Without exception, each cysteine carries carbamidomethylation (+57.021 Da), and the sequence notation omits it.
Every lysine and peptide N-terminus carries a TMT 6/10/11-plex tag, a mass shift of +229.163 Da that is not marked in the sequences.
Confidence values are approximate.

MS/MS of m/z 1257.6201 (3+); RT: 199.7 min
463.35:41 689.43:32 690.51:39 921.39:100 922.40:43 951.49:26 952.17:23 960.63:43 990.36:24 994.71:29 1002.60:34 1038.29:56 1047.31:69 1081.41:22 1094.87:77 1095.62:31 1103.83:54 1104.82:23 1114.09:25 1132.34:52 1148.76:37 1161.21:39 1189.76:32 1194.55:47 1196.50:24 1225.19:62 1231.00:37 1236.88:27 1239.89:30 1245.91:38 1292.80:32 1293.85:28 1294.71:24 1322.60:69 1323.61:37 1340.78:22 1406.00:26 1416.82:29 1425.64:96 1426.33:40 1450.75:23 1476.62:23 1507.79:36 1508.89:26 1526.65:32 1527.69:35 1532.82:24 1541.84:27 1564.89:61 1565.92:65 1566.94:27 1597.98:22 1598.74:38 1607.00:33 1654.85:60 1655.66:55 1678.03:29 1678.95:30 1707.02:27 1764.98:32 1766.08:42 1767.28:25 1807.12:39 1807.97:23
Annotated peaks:
| m/z | ion |
|---|---|
| 921.39 | b(6) |
| 1425.64 | y(26) 2+ or b(26)-H2O 2+ |
| 1047.31 | b(16) 2+ |
| 1322.60 | b(9) |
| 1565.92 | y(15) isotope |
| 1225.19 | y(23) 2+ |
| 1564.89 | y(15) |
| 1654.85 | b(30) 2+ |
| 1194.55 | b(8) |
| 960.63 | y(7) |
| 922.40 | b(6) isotope |
| 1766.08 | y(17) isotope |
| 463.35 | y(2) |
| 1161.21 | b(19) 2+ |
| 1148.76 | y(9) |
| 1323.61 | b(9) isotope |
| 1507.79 | y(14) |
| 1527.69 | b(11) isotope |
| 1607.00 | y(29) 2+ |
| 689.43 | y(4) |
| 1189.76 | b(20) 2+ |
| 1526.65 | b(11) |
| 1764.98 | y(17) |
| 1292.80 | y(11) |
| 1678.95 | y(16) isotope |
| 1239.89 | b(21) 2+ |
| 1678.03 | y(16) |
| 1416.82 | y(26)-H2O 2+ |
| 1293.85 | y(11) isotope |
| 1541.84 | b(28) 2+ |
| 1707.02 | y(31) 2+ |
| 951.49 | y(18) 2+ |
| 1406.00 | b(25) 2+ |
| 1508.89 | y(14) isotope |
| 1114.09 | y(21)-H2O 2+ |
| 1532.82 | b(28)-H2O 2+ |
| 1196.50 | y(22) 2+ |
| 1450.75 | y(13) |
| 1476.62 | b(27)-H2O 2+ or b(27)-NH3 2+ |
| 1597.98 | y(29)-H2O 2+ or b(29) 2+ |
| 1081.41 | b(7) |
| 1340.78 | b(24) 2+ |
First choice: EAESCDCLQGFQ[Deamidated]LTHSLGGGTGSGMGTLLISK - 0.95
Mods: deamidation on Q12
Calculated mass: 3769.8367 Da
Precursor mass error: +0.5 ppm
Bond coverage: 21 of 31
Neutral mass: 3769.838 Da

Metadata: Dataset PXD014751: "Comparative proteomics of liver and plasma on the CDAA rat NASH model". Taxon: Rattus norvegicus. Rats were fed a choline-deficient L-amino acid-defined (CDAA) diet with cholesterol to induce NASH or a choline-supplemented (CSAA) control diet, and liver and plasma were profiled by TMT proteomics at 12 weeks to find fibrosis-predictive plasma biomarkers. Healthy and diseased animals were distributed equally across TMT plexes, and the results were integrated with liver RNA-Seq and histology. Sample conditions: strain: Han Wistar (RjHan:WI); time: 12 weeks on diet; diet: CDAA and CSAA animals mixed in one TMT plex. Proteins were cut into peptides with trypsin. Mass spectrometer Orbitrap Fusion Lumos, fragmentation CID. MS2 resolution: low (0.5 m/z tolerance).